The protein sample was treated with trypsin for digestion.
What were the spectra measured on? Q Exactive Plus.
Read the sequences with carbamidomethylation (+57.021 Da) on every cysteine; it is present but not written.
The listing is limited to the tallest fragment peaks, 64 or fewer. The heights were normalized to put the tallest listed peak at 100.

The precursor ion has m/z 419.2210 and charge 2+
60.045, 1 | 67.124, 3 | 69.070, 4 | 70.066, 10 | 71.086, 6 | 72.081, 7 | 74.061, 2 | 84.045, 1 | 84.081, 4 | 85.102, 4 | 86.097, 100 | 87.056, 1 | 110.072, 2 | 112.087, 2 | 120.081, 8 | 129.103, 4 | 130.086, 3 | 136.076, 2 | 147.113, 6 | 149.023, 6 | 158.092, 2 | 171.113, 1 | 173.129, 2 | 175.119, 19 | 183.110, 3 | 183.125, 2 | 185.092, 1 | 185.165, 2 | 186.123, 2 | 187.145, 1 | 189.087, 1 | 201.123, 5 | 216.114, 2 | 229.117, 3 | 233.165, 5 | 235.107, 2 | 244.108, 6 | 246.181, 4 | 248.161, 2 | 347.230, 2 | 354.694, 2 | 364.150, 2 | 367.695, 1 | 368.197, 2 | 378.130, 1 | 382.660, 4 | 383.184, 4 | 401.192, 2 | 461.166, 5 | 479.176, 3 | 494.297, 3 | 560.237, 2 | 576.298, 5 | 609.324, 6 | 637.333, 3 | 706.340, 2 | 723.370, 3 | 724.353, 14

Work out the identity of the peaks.
147.113  y1 +K
246.181  y2 +V
347.230  y3 +T
494.297  y4 +F
609.324  y5 +D
724.353  y6 +D
229.117  b2 +ID
129.103  y1-H2O
130.086  y1-NH3
706.340  y6-H2O
201.123  a2
364.150  internal-DFT
378.130  internal-DDF
479.176  internal-DDFT
72.081  Imm-V
74.061  Imm-T
84.081  Imm-K-NH3
86.097  Imm-L/I
120.081  Imm-F

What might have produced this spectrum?
IDDFTVK (very strong)

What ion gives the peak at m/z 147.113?
m/z 147.113 is assigned as y1, that is, the last residue (K), charge 1+.

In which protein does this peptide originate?
Multifunctional fusion protein (NEZAVI_LOCUS13741, A0A9P0HP40), residues 30 to 36.

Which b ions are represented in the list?
b2.

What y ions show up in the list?
y1, y2, y3, y4, y5 and y6.